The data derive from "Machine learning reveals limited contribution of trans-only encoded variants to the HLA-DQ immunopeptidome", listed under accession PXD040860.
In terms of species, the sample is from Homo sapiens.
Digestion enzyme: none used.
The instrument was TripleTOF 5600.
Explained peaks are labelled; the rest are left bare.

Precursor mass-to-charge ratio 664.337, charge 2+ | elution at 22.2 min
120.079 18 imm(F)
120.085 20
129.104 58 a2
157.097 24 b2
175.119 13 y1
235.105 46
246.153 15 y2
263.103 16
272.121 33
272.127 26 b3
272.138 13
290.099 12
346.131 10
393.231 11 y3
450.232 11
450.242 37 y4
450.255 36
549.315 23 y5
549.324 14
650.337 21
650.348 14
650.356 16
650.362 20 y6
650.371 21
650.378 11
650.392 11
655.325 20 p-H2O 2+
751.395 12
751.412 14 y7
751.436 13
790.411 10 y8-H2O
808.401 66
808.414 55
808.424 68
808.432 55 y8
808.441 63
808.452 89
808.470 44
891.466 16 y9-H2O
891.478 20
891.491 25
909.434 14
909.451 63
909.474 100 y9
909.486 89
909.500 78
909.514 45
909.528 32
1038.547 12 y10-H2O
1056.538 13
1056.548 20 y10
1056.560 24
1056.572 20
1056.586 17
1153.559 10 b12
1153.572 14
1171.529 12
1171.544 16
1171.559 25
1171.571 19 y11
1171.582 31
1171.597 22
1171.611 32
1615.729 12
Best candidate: GVDFTGTTVGFAR
Posterior probability: 99%
Mods: none
Chemical formula: C59H90N16O19
Monoisotopic mass: 1326.6568 Da
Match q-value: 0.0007
Observed mass: 1326.659 Da